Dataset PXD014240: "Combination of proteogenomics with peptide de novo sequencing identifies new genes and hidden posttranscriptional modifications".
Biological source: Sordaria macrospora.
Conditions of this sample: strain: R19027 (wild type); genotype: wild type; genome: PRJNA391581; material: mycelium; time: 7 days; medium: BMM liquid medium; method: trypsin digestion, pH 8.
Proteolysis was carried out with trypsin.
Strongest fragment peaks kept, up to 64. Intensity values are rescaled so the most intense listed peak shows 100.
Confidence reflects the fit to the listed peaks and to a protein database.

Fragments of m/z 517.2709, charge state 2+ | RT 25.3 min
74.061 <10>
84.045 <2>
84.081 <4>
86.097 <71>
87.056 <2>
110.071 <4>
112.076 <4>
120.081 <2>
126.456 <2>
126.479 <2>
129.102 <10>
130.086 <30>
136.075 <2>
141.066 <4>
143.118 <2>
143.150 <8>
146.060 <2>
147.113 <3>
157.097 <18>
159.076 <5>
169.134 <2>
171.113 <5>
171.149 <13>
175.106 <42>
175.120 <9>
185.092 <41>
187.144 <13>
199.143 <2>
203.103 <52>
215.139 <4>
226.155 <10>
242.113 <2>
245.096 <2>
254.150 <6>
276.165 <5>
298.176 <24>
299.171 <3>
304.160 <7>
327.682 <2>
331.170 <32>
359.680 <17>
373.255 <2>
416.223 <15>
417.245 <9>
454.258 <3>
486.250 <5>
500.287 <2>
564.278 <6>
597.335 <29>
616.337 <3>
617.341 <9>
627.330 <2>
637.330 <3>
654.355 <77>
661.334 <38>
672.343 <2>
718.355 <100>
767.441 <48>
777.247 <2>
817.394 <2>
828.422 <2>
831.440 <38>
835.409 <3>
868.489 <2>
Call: TTLGPM(+15.99)IER
Confidence: very strong, 99%
Formula: C43H76N12O15S
Bonds covered: 7 of 8
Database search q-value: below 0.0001
Protein: Eukaryotic translation initiation factor 3 subunit J (HCR1, A0A8S8ZQS6)
Protein positions: 175-183
Stretches of unproven order: none
What each peak is: 74.061 is a1, 84.045 is imm E-H2O, 86.097 is imm L/I, 143.118 is internal LG-CO, 171.113 is internal LG, 175.106 is a2, 175.120 is y1, 185.092 is b2-H2O, 187.144 is internal TL-CO, 203.103 is b2, 215.139 is internal TL, 245.096 is internal PM(+15.99), 298.176 is b3-H2O, 299.171 is y5-CH4SO^2+, 304.160 is y2, 327.682 is y6-CH4SO^2+, 331.170 is y5^2+, 359.680 is y6^2+, 416.223 is y7^2+, 417.245 is y3, 564.278 is y4, 597.335 is y5-CH4SO, 654.355 is y6-CH4SO, 661.334 is y5, 718.355 is y6, 767.441 is y7-CH4SO, 831.440 is y7, 868.489 is y8-CH4SO